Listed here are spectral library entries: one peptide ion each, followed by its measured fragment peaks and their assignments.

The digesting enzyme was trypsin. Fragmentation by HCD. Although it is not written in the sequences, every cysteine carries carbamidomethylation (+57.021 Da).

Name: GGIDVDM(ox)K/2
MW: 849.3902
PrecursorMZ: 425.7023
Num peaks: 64
143.118 20
147.113 23 y_1
169.098 1
171.113 8
173.127 1
182.045 2
183.113 6
185.092 2
185.164 1
187.107 10
200.139 3 a_3
201.123 17
203.117 8
207.113 3
212.139 3
213.124 1
215.102 9
228.134 9 b_3
229.118 10
230.149 28 y_2-64
246.043 2
251.099 16
251.122 8
262.141 5
263.069 6
276.138 3 y_2-18
278.153 5
280.166 2
286.692 2
294.147 47 y_2
296.144 2
297.154 1
327.166 2
330.129 15 DVD internal
343.161 8 b_4
345.177 19 y_3-64
392.153 2
397.209 2
407.205 2
409.174 29 y_3
411.172 2
413.167 2
414.233 2
444.245 20 y_4-64
458.261 2
475.320 2
477.166 3 DVDM(ox) internal
500.291 2
508.243 29 y_4
523.247 1
532.248 2
541.264 7
542.258 5
559.272 93 y_5-64
572.379 6
603.329 5
605.263 5 y_5-18
606.252 2
618.312 5
623.182 2
623.270 100 y_5
672.359 5 y_6-64
673.354 2
736.354 3 y_6
Conf.: 99%

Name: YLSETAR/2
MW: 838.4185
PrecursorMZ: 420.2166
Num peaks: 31
149.023 39
158.092 3 y_1-17
159.076 2
167.034 1
173.128 2
175.119 15 y_1
187.107 6
204.135 2
217.081 2 SE internal
229.129 4 y_2-17
233.165 1
246.155 3 y_2
249.133 1
249.159 41 a_2
277.154 4 b_2
300.120 1
330.177 5 y_3-17
347.202 11 y_3
474.231 2
476.245 6 y_4
480.258 2
545.265 4 y_5-18
546.256 3 y_5-17
551.294 3
563.202 1
563.277 100 y_5
573.263 3
637.265 1
658.353 4 y_6-18
676.360 22 y_6
680.336 4
Conf.: 99%

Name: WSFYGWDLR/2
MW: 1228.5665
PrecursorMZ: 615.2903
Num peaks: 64
141.066 2
156.081 10
158.092 5 y_1-17
159.092 86 W immonium
169.133 2
170.060 17
174.091 5
175.119 22 y_1
183.092 4
187.087 2
197.129 3
201.102 5
201.123 6
207.112 5
228.113 10
229.097 9
231.112 2
232.112 7
239.082 5
244.109 4 GW internal
245.075 2
246.124 10 a_2
256.109 15 b_2-18
257.091 18
271.177 6 y_2-17
274.119 13 b_2
283.145 11
288.170 3
288.203 100 y_2
322.187 22
344.165 3
358.156 2
359.137 5 GWD internal
376.164 13
386.149 2
386.203 2 y_3-17
403.177 13 b_3-18
403.231 10 y_3
421.187 2 b_3
427.200 5
508.253 5
522.198 2 YGWD internal
564.282 2
589.314 10 y_4
646.330 63 y_5
655.323 9
656.318 3
657.340 2
784.369 11
792.369 2 y_6-17
809.395 58 y_6
829.360 2
883.429 13
956.461 61 y_7
996.533 2
1021.491 2
1025.499 3
1026.480 4
1043.494 61 y_8
1083.500 2
1097.564 2
1098.517 5
1099.501 3
1121.867 2
Conf.: 99%

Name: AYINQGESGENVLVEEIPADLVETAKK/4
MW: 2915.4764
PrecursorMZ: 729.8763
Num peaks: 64
169.098 3 PA internal
185.165 11 VL-28 internal
186.124 5
187.072 4 GE internal
201.124 7 VE-28 internal
207.113 14 a_2
213.160 10 VL internal
215.139 4
228.135 3 IN internal
229.118 19 VE internal
231.098 5 ET internal
235.108 15 b_2
241.082 5 EE-18 internal
243.109 4 NQ internal
259.093 20 EE internal
284.124 7 PAD internal
342.202 5 LVE internal
348.193 6 b_3
358.161 26 VEE internal
372.178 6 EEI internal
388.149 3 SGEN internal
397.209 5 IPAD internal
443.252 4 y_8-18^2
447.295 5 y_4
471.245 16 LVEE internal
496.279 3 PADLV internal
536.307 30 y_10^2
556.341 3
576.339 7 y_5
584.334 3 y_11-17^2
590.293 6 b_5
592.846 6 y_11^2
625.317 4 PADLVE internal
657.873 3
673.281 3
675.405 6 y_6
702.265 3
712.886 4 y_13-18^2
721.894 6 y_13^2
722.393 7 y_13^2 iso1
759.331 3 b_7-17
771.427 7 y_14^2
776.360 4 b_7
788.487 6 y_7
789.502 4
797.405 3
816.307 4
827.968 4 y_15^2
903.525 6 y_8
904.517 3
915.372 3
925.507 5
974.557 5 y_9
1029.459 3
1049.456 6 b_10
1053.620 3
1071.606 100 y_10
1146.471 4 b_11-17
1163.496 11 b_11
1184.693 8 y_11
1262.567 6 b_12
1313.733 6 y_12
1442.777 5 y_13
1443.770 5 y_13 iso1
Conf.: 99%